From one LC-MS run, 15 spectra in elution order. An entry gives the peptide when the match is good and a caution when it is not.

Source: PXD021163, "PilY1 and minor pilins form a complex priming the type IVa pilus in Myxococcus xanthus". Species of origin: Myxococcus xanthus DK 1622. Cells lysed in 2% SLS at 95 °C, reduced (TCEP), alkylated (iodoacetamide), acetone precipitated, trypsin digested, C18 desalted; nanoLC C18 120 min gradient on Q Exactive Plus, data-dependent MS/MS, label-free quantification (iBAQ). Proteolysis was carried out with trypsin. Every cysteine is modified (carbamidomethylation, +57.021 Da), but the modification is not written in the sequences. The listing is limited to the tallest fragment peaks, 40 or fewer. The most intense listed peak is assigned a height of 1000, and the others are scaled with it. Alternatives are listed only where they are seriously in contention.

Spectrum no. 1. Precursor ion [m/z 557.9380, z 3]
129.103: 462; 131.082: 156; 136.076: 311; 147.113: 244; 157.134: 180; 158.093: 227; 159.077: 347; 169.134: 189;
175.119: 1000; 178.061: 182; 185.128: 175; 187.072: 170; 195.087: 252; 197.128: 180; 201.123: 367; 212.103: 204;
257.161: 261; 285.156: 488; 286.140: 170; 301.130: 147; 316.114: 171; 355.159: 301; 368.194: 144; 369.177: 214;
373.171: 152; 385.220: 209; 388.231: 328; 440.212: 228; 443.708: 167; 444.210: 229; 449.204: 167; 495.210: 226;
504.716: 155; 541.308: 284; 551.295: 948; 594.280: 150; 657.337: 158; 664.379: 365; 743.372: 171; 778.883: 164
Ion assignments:
m/z 175.119: y1
m/z 551.295: y4
m/z 664.379: y5
m/z 388.231: y3
m/z 136.076: Imm-Y
m/z 355.159: b6^2
m/z 195.087: b2
m/z 158.093: y1-NH3
m/z 495.210: b4
m/z 504.716: b9^2
m/z 594.280: b5
m/z 301.130: internal HY
Peptide: GHYHVN[Deamidated]GNQLYVNR [90%] or GHYHVNGN[Deamidated]QLYVNR [5%]
Calculated monoisotopic mass: 1670.7914 Da
Precursor mass error: +0.5 ppm
Backbone bonds with an ion: 8 of 13
Organism: Myxococcus xanthus

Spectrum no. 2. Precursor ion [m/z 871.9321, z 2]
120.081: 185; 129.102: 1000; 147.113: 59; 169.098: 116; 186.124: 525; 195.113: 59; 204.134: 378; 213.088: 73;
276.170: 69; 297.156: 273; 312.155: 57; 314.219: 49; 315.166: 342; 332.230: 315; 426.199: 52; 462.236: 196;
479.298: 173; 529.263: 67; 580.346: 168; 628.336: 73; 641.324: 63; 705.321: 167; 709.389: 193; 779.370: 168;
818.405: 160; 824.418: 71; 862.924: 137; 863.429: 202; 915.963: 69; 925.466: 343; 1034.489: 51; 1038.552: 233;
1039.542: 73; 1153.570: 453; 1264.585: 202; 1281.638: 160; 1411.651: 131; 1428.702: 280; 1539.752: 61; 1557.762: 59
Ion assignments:
m/z 129.102: y1-H2O
m/z 186.124: b2
m/z 1153.570: y10
m/z 204.134: y2
m/z 925.466: y8
m/z 315.166: b3
m/z 332.230: y3
m/z 1428.702: y12
m/z 297.156: b3-H2O
m/z 1038.552: y9
m/z 1264.585: b11
m/z 863.429: precursor-NH3^2
m/z 462.236: b4
m/z 709.389: y6
m/z 120.081: Imm-F
m/z 479.298: y4
m/z 580.346: y5
m/z 779.370: y13^2
m/z 705.321: b6
m/z 818.405: b7
m/z 1281.638: y11
m/z 862.924: precursor-H2O^2
m/z 1411.651: b12
m/z 169.098: b2-NH3
m/z 824.418: y7
m/z 276.170: internal FK
m/z 641.324: y11^2
m/z 1539.752: b13
m/z 147.113: y1
m/z 1557.762: y13
m/z 1034.489: b9
m/z 314.219: y3-H2O
Peptide: GKEFQDITN[Deamidated]ETFKGK [99%]
Calculated monoisotopic mass: 1741.8523 Da
Precursor mass error: -1.5 ppm
Backbone bonds with an ion: 13 of 14
Organism: Myxococcus xanthus

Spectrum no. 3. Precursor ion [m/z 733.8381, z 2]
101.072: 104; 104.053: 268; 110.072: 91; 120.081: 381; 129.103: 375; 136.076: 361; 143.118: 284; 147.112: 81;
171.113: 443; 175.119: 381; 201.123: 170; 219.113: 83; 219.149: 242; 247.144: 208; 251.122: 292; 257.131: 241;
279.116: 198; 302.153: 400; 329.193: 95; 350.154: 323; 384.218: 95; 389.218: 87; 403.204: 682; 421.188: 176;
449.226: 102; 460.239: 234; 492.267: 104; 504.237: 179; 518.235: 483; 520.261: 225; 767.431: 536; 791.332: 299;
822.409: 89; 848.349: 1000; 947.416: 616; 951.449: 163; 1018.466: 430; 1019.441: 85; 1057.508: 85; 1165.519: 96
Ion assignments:
m/z 848.349: y9
m/z 403.204: y4
m/z 947.416: y10
m/z 518.235: y5
m/z 171.113: b2
m/z 1018.466: y11
m/z 302.153: b3
m/z 120.081: Imm-F
m/z 175.119: y1
m/z 350.154: internal MFA
m/z 791.332: y8
m/z 251.122: internal MF-CO
m/z 143.118: a2
m/z 104.053: Imm-M
m/z 520.261: b5
m/z 279.116: internal MF
m/z 492.267: a5
m/z 449.226: b4
m/z 1165.519: y12
m/z 219.113: internal FA
Peptide: AVMFAVGGTDN[Deamidated]GGNR [95%]
Calculated monoisotopic mass: 1465.6620 Da
Precursor mass error: -0.2 ppm
Backbone bonds with an ion: 9 of 14
Organism: Myxococcus xanthus

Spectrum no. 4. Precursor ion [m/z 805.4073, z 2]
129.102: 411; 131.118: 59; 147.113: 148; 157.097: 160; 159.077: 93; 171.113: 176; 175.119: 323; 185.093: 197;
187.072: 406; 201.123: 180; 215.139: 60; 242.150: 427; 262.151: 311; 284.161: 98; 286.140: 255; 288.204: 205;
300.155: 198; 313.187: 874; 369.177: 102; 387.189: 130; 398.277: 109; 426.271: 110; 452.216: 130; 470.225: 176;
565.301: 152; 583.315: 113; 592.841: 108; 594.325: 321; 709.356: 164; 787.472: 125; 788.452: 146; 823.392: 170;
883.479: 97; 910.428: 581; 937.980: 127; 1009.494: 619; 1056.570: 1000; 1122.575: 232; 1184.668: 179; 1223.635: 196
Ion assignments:
m/z 1009.494: y9
m/z 910.428: y8
m/z 129.102: y1-H2O
m/z 187.072: b2
m/z 594.325: y5
m/z 286.140: b3
m/z 1122.575: y10
m/z 1223.635: y11
m/z 470.225: b5-H2O
m/z 823.392: y7
m/z 709.356: y6
m/z 147.113: y1
m/z 387.189: b4
m/z 583.315: b6-H2O
m/z 369.177: b4-H2O
m/z 159.077: a2
Peptide: GEVTTIVSNN[Deamidated]SNFVK [90%]
Calculated monoisotopic mass: 1608.7995 Da
Precursor mass error: +0.3 ppm
Backbone bonds with an ion: 10 of 14
Organism: Myxococcus xanthus

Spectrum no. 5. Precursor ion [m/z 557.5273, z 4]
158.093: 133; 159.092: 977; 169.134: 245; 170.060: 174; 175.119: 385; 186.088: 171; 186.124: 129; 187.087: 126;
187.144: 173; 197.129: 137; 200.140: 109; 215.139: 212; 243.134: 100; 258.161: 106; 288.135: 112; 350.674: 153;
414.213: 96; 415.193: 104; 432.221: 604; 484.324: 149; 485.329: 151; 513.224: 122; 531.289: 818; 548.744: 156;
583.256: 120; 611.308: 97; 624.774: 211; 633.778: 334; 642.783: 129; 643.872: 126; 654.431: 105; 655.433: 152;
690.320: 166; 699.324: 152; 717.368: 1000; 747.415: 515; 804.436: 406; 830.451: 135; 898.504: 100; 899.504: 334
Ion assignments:
m/z 717.368: y5
m/z 159.092: Imm-W
m/z 531.289: y4
m/z 432.221: y3
m/z 175.119: y1
m/z 633.778: b12-H2O^2
m/z 215.139: internal TL
m/z 187.144: internal TL-CO
m/z 186.088: internal GQ
m/z 690.320: b13-H2O^2
m/z 548.744: b10^2
m/z 350.674: y5-NH3^2
m/z 699.324: b13^2
m/z 197.129: internal TL-H2O
m/z 830.451: y6
m/z 158.093: y1-NH3
m/z 186.124: internal GK
m/z 642.783: b12^2
m/z 513.224: b9^2
m/z 583.256: b11-H2O^2
m/z 288.135: b2
m/z 415.193: y3-NH3
m/z 414.213: y3-H2O
Peptide: WTGKN[Deamidated]GQHDASTLIWVQER [90%]
Calculated monoisotopic mass: 2226.0818 Da
Precursor mass error: -0.8 ppm
Backbone bonds with an ion: 9 of 18
Organism: Myxococcus xanthus

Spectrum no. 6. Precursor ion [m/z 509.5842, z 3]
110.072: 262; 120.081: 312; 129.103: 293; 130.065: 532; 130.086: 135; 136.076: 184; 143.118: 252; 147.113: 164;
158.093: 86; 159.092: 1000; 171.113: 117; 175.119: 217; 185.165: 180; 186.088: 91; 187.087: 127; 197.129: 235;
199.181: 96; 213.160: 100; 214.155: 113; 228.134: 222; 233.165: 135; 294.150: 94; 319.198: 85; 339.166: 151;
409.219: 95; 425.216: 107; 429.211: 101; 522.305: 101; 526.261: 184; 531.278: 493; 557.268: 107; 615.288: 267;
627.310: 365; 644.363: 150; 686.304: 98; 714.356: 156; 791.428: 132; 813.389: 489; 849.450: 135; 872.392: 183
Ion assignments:
m/z 159.092: Imm-W
m/z 813.389: y6
m/z 627.310: y5
m/z 615.288: b5
m/z 175.119: y1
m/z 526.261: y4
m/z 136.076: Imm-Y
m/z 714.356: b6
m/z 425.216: y3
m/z 429.211: b4
m/z 158.093: y1-NH3
Peptide: KN[Deamidated]GQWVWTTYSR [98%]
Calculated monoisotopic mass: 1525.7314 Da
Precursor mass error: -0.4 ppm
Backbone bonds with an ion: 7 of 11
Organism: Myxococcus xanthus

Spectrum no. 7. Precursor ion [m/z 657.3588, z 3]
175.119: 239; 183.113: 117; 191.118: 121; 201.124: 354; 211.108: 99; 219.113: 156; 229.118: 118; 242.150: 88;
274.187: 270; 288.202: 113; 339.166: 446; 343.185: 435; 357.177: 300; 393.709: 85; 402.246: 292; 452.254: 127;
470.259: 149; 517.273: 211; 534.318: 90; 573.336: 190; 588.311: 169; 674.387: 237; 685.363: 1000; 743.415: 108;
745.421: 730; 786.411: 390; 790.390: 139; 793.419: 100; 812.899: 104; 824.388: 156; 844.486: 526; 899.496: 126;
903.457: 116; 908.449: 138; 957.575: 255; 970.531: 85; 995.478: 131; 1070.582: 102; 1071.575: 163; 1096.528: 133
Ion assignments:
m/z 685.363: y6
m/z 343.185: y6^2
m/z 786.411: y7
m/z 402.246: y3
m/z 175.119: y1
m/z 517.273: y4
m/z 588.311: y5
m/z 1071.575: b11
m/z 899.496: y8
m/z 288.202: y2
m/z 242.150: internal GLA
m/z 970.531: y9
m/z 393.709: y7^2
Peptide: GKELLSN[Deamidated]SGLAITPADNLR [65%] or GKELLSNSGLAITPADNLR at M+1 [20%]
Organism: Myxococcus xanthus

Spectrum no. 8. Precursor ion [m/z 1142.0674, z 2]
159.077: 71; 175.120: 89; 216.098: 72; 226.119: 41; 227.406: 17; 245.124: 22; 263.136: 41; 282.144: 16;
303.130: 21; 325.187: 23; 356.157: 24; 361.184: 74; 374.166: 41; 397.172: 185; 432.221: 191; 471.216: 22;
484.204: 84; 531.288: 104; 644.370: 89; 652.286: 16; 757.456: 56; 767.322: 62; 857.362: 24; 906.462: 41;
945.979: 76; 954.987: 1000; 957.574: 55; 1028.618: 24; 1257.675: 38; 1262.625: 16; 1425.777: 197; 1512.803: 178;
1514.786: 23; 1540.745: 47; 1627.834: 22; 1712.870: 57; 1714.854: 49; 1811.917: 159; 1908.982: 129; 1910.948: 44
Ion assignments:
m/z 954.987: y19^2
m/z 1425.777: y14
m/z 432.221: y4
m/z 397.172: internal PPSD
m/z 1512.803: y15
m/z 1811.917: y18
m/z 1908.982: y19
m/z 531.288: y5
m/z 175.120: y1
m/z 644.370: y6
m/z 484.204: internal PPSDS
m/z 945.979: y19-H2O^2
m/z 361.184: y3
m/z 216.098: internal SQ
m/z 159.077: b2
m/z 757.456: y7
m/z 957.574: y9
m/z 1714.854: y17
m/z 374.166: b4
m/z 226.119: internal QP
m/z 906.462: y18^2
m/z 1257.675: y12
m/z 857.362: b9
m/z 1028.618: y10
m/z 356.157: b4-H2O
m/z 1627.834: y16
m/z 471.216: b5
m/z 303.130: internal SSQ
m/z 282.144: internal PPS
Peptide: ASSQPPSDSPADNASLLLVAGER at M+1 [99%]
Calculated monoisotopic mass: 2281.1186 Da
Backbone bonds with an ion: 16 of 22
Organism: Myxococcus xanthus

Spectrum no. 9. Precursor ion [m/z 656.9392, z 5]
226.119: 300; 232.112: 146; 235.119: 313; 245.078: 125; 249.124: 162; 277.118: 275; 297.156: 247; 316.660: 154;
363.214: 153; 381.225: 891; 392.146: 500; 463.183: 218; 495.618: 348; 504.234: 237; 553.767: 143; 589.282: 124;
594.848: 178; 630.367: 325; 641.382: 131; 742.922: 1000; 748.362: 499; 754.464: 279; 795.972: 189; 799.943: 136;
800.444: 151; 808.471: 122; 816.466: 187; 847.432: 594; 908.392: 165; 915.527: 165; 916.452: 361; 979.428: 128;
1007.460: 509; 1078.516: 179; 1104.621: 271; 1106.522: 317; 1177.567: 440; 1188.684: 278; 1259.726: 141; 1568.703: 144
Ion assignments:
m/z 742.922: y13^2
m/z 381.225: y3
m/z 847.432: b7
m/z 1007.460: b8
m/z 392.146: internal FED
m/z 748.362: b6
m/z 1177.567: b10
m/z 495.618: y13^3
m/z 630.367: y11^2
m/z 1106.522: b9
m/z 235.119: internal PH
m/z 226.119: internal PQ
m/z 754.464: y6
m/z 1188.684: y10
m/z 277.118: internal FE
m/z 297.156: internal PQA
m/z 504.234: b8^2
m/z 463.183: internal AFED
m/z 594.848: y10^2
m/z 249.124: internal FE-CO
m/z 363.214: y3-H2O
m/z 800.444: y14^2 iso1
m/z 1568.703: b13
m/z 553.767: b9^2
m/z 1259.726: y11
m/z 799.943: y14^2
m/z 641.382: y5
m/z 245.078: internal ED
m/z 589.282: b10^2
Peptide: VVYRDDVCVAFEDINPQAPTHVLFIPHK at M+1 [90%]
Calculated monoisotopic mass: 3278.6547 Da
Backbone bonds with an ion: 13 of 27
Organism: Myxococcus xanthus

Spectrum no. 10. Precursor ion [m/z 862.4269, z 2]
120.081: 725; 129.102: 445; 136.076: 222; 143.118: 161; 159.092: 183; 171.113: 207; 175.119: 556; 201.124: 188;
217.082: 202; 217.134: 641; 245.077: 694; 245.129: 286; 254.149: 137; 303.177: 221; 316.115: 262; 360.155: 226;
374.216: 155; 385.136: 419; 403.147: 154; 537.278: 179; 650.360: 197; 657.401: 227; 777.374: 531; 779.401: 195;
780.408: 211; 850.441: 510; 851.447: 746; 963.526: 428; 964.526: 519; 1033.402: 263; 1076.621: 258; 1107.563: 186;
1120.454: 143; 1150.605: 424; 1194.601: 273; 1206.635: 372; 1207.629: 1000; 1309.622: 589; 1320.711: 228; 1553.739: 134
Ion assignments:
m/z 120.081: Imm-F
m/z 1309.622: y11
m/z 175.119: y1
m/z 777.374: y13^2
m/z 1194.601: y10
m/z 657.401: y5
m/z 360.155: internal PFN[Deamidated]
m/z 303.177: y2
m/z 171.113: b2
m/z 1107.563: y9
m/z 143.118: a2
m/z 1553.739: y13
Peptide: AVPFN[Deamidated]SGFMDQLLQR [99%]
Calculated monoisotopic mass: 1722.8399 Da
Precursor mass error: -0.4 ppm
Backbone bonds with an ion: 7 of 14
Organism: Myxococcus xanthus

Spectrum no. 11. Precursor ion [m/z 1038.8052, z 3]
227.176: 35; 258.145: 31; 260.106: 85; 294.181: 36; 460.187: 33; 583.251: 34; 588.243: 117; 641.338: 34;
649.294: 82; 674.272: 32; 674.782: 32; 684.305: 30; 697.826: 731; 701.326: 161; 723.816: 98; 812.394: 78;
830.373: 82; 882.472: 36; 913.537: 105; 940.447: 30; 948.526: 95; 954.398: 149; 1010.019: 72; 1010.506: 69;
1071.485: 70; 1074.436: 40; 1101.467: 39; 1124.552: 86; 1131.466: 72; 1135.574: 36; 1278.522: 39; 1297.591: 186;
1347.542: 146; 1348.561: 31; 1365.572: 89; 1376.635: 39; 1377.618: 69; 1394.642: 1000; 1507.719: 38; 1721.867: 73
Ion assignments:
m/z 1394.642: y12
m/z 697.826: y12^2
m/z 1297.591: y11
m/z 701.326: b6
m/z 1347.542: b12-H2O
m/z 588.243: b5
m/z 1365.572: b12
m/z 260.106: internal MQ
m/z 830.373: b7
m/z 649.294: y11^2
m/z 812.394: y7
m/z 1131.466: b10
m/z 1071.485: y9
m/z 1377.618: y12-NH3
m/z 1074.436: b9
m/z 1278.522: b11
m/z 1376.635: y12-H2O
m/z 1507.719: y13
m/z 294.181: y2
m/z 583.251: internal PPEMQ
m/z 460.187: b4
m/z 1348.561: b12-NH3
m/z 258.145: internal SVA
m/z 684.305: b6-NH3
m/z 940.447: y8
Peptide: AEMQQLEDEGFSVAALPPEMQANADFFK at M+1 [90%]
Calculated monoisotopic mass: 3112.4158 Da
Backbone bonds with an ion: 15 of 27
Organism: Myxococcus xanthus

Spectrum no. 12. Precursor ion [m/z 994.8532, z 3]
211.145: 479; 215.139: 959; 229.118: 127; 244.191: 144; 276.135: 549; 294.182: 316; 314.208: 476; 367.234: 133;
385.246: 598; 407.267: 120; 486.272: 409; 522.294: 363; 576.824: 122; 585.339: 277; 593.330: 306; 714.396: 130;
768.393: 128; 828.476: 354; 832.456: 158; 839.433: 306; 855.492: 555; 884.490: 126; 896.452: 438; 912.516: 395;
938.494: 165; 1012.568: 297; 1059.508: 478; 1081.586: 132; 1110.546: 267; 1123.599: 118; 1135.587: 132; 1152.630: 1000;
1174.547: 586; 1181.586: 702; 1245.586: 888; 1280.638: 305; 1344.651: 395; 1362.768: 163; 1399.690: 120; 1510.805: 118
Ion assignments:
m/z 1152.630: b11
m/z 215.139: b2
m/z 1245.586: y11
m/z 1181.586: y11-CH4SO
m/z 385.246: b4
m/z 1174.547: y10
m/z 855.492: b8
m/z 276.135: internal FQ
m/z 211.145: internal PI
m/z 1059.508: y9
m/z 314.208: b3
m/z 896.452: y8
m/z 486.272: internal PIFQ
m/z 1344.651: y12
m/z 522.294: y4
m/z 294.182: y2
m/z 593.330: y5
m/z 839.433: y7
m/z 585.339: internal PIFQV
m/z 1110.546: y10-CH4SO
m/z 1362.768: b13
m/z 832.456: y8-CH4SO
m/z 367.234: b4-H2O
m/z 1081.586: b10
m/z 1135.587: b11-NH3
m/z 229.118: internal DL
m/z 576.824: b11^2
m/z 407.267: y3
Peptide: TIVAINKDPEAPIFQVADYGM[Oxidation]VADLFK at M+1 [99%]
Calculated monoisotopic mass: 2980.5256 Da
Backbone bonds with an ion: 17 of 26
Organism: Myxococcus xanthus

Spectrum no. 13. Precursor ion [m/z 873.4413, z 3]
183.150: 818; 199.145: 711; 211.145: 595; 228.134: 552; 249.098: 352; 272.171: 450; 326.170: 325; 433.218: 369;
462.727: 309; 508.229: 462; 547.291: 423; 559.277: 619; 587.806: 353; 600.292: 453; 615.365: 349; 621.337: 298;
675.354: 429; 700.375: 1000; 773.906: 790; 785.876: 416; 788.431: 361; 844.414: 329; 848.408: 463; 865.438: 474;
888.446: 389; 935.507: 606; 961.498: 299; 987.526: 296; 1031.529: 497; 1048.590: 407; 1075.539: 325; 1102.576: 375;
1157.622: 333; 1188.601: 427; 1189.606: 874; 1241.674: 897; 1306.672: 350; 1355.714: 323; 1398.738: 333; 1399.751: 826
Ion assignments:
m/z 559.277: b5
m/z 935.507: y8
m/z 508.229: b9^2
m/z 600.292: b11^2
m/z 272.171: y2
m/z 675.354: y6
m/z 547.291: y5
m/z 785.876: b14^2
m/z 1048.590: y9
m/z 788.431: y7
m/z 1306.672: y11
Peptide: HAHNVPQCALALEELFLQAGFPR [90%]
Calculated monoisotopic mass: 2617.3224 Da
Precursor mass error: -7.7 ppm
Backbone bonds with an ion: 10 of 22
Organism: Myxococcus xanthus

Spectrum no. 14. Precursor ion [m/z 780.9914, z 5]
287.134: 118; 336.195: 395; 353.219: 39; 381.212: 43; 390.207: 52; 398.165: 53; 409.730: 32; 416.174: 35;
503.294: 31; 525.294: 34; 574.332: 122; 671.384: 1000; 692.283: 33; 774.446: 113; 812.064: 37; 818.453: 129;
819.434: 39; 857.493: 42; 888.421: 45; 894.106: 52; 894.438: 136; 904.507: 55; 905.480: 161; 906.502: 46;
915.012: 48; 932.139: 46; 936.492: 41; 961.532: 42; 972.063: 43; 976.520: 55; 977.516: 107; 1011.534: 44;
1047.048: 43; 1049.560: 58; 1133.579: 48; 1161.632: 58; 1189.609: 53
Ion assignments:
m/z 671.384: y6
m/z 336.195: y6^2
m/z 905.480: y8
m/z 894.438: b25^3 iso1
m/z 818.453: y7
m/z 574.332: y5
m/z 287.134: internal TGQ
m/z 977.516: y9 iso1
m/z 976.520: y9
m/z 398.165: b4-H2O
m/z 390.207: y3
m/z 894.106: b25^3
m/z 416.174: b4
m/z 409.730: y7^2
m/z 503.294: y4
Peptide: ETGQN[Deamidated]GDGIVAPEHLSEHLRPLAQELMASFPALTNR at M+1 [80%] or ETGQNGDGIVAPEHLSEHLRPLAQ[Deamidated]ELMASFPALTNR at M+1 [5%]
Organism: Myxococcus xanthus

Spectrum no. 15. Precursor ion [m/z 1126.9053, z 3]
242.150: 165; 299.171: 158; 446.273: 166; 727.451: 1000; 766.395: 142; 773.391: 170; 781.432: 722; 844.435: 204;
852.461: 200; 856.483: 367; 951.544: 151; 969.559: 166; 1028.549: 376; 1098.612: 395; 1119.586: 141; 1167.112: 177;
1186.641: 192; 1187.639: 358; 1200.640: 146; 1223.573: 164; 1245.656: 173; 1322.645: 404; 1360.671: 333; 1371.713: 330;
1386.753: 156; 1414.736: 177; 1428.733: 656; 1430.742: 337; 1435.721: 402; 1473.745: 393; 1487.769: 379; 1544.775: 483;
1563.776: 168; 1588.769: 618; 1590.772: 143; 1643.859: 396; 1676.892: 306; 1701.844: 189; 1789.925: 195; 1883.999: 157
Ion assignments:
m/z 727.451: y7
m/z 1428.733: y14
m/z 1588.769: y15
m/z 1322.645: b12
m/z 1435.721: b13
m/z 1098.612: y10
m/z 1028.549: y19^2
m/z 856.483: y8
m/z 1371.713: y13
m/z 1676.892: b15
m/z 1789.925: b16
m/z 1701.844: y16
m/z 773.391: b14-H2O^2
m/z 1563.776: b14
m/z 446.273: y4
m/z 969.559: y9
m/z 242.150: internal IQ
m/z 1223.573: b11
m/z 951.544: y9-H2O
m/z 1200.640: y23^2
m/z 766.395: b6
Peptide: ELYGFRPDSASVIQLLCGDGTELEPLAGTLR at M+1 [99%]
Calculated monoisotopic mass: 3376.6973 Da
Backbone bonds with an ion: 15 of 30
Organism: Myxococcus xanthus